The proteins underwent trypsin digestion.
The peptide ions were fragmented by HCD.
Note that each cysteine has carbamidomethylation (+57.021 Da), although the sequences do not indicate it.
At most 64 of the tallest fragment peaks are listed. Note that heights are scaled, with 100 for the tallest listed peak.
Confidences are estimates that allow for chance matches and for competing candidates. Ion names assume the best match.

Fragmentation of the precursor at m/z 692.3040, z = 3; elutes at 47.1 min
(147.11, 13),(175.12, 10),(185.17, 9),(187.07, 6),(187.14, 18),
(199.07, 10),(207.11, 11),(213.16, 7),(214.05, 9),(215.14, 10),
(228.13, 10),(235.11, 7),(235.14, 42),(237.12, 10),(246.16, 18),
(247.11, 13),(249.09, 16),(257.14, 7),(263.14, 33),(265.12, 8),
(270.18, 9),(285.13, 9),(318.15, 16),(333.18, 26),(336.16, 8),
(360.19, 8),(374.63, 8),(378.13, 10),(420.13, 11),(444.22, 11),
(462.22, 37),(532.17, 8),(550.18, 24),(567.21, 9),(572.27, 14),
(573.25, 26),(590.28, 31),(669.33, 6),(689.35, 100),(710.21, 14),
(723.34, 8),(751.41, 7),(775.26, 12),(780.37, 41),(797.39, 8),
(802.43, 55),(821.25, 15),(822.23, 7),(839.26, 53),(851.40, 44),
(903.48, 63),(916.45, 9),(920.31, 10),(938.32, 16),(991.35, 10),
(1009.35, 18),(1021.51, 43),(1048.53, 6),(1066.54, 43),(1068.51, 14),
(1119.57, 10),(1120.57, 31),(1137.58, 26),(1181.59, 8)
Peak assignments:
147.11: y1
333.18: y3
462.22: y4
590.28: y5
689.35: y6
802.43: y7
903.48: y8
1066.54: y9
1137.58: y10
249.09: b2
378.13: b3
550.18: b5
710.21: b6
839.26: b7
938.32: b8
1009.35: b9
572.27: y5-H2O
573.25: y5-NH3
1048.53: y9-H2O
1119.57: y10-H2O
532.17: b5-H2O
775.26: b7-CH4SO
821.25: b7-H2O
920.31: b8-H2O
991.35: b9-H2O
185.17: IV-CO internal
187.07: EG internal
187.14: TI-CO internal
207.11: AY-CO internal
213.16: IV internal
215.14: TI internal
228.13: VQ internal
235.11: AY internal
237.12: YT-CO internal
247.11: YT-H2O internal
265.12: YT internal
318.15: AYT-H2O internal
336.16: AYT internal
Putative peptide: TM(ox)EGDCEVAYTIVQEGEK, probability 99%
PTMs: oxidation on M2
Calculated mass: 2073.8871 Da
Matched intensity: 65%
Bond coverage: 14 of 17
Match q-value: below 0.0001
Residues the ladder does not order: T1-M2, G4-D5, G16-E17
Likely co-fragmented peptide: VYVGLAGFQSDAR [z=2] - y1 175.12, y2 246.16, b2 263.14, y6 723.34, y7 780.37, y8 851.40, y10 1021.51, y11 1120.57